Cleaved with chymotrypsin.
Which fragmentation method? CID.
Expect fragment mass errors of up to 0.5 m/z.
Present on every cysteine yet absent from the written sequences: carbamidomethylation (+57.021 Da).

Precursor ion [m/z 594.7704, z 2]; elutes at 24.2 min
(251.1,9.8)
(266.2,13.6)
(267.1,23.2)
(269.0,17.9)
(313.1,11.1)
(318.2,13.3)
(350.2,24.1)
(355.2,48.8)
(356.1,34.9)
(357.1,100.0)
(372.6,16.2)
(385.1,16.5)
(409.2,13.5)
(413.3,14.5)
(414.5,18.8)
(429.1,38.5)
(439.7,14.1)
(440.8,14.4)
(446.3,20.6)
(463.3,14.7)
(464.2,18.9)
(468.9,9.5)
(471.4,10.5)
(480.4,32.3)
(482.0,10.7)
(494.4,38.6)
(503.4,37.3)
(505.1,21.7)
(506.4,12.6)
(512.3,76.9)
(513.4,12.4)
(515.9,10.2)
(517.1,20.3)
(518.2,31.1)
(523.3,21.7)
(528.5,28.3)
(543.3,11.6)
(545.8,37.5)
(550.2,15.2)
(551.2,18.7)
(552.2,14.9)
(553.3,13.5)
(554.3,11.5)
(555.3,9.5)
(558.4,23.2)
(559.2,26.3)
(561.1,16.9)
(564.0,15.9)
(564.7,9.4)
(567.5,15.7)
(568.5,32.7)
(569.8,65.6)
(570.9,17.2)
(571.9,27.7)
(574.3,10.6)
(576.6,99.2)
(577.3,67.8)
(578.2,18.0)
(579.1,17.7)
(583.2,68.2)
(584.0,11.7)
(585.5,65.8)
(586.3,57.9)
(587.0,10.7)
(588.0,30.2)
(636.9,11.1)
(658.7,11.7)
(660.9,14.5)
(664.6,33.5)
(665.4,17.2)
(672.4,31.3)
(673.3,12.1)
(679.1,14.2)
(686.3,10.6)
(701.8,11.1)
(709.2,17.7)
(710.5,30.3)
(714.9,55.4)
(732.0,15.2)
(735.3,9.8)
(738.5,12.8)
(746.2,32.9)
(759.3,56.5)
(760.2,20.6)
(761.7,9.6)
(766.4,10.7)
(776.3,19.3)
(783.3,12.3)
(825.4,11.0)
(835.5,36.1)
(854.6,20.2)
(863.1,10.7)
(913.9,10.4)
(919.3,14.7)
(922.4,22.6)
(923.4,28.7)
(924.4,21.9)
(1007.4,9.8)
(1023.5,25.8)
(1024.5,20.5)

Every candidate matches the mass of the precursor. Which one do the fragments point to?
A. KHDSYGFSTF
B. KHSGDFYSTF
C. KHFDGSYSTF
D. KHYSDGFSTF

Answer: C

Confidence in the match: near certain, 99%
Fragment annotation: b2 (266.2) | y2 (267.1) | b3 (413.3) | y4 (517.1) | b4 (528.5) | b5-H2O (567.5) | b6 (672.4) | b6 13C (673.3) | y7 (776.3) | b7 (835.5) | b8 (922.4) | y8 (923.4) | b9 (1023.5) | b9 13C (1024.5)